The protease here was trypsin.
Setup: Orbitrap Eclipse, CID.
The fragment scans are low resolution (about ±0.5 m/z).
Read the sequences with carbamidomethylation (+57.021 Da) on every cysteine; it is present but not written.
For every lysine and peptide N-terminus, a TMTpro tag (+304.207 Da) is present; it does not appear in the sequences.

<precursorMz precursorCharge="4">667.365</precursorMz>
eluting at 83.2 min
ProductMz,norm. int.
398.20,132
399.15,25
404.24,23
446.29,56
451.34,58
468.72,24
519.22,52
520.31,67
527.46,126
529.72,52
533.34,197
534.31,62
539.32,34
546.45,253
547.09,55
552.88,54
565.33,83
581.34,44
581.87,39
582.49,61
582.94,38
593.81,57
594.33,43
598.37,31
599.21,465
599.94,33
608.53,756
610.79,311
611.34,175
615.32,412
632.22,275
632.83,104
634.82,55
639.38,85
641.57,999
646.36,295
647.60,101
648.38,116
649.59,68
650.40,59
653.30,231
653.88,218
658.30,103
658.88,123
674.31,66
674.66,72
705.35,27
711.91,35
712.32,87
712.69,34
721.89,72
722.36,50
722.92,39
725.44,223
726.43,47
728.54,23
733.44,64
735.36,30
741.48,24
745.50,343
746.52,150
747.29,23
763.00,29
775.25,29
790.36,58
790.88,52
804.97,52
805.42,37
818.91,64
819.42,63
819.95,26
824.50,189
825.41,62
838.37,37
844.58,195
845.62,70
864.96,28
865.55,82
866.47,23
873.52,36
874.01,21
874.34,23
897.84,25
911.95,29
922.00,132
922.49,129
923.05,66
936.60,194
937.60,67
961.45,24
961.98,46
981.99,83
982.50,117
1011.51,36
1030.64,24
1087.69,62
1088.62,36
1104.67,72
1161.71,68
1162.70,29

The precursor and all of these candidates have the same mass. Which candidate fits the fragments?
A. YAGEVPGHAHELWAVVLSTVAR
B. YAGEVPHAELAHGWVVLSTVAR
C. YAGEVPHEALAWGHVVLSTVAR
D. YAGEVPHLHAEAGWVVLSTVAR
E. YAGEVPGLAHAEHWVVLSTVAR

Candidate B: YAGEVPHAELAHGWVVLSTVAR.

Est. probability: 99%
Assignments: {"641.57": "b15(3+)", "608.53": "b14(3+)", "615.32": "y17(3+)", "745.50": "y7", "646.36": "y6", "546.45": "b13(3+)", "725.44": "b4", "533.34": "y5", "844.58": "y8", "824.50": "b5", "746.52": "y7 13C", "922.00": "y17(2+)", "527.46": "b12(3+)", "648.38": "y12(2+) or y18(3+)", "712.32": "b17(3+)", "639.38": "y12-H2O(2+)", "565.33": "b8(2+)", "845.62": "y8 13C", "534.31": "y5 13C", "825.41": "b5 13C", "1087.69": "y10", "446.29": "y4", "804.97": "y15(2+)", "726.43": "b4 13C", "873.52": "y16(2+)", "1088.62": "y10 13C", "539.32": "b2"}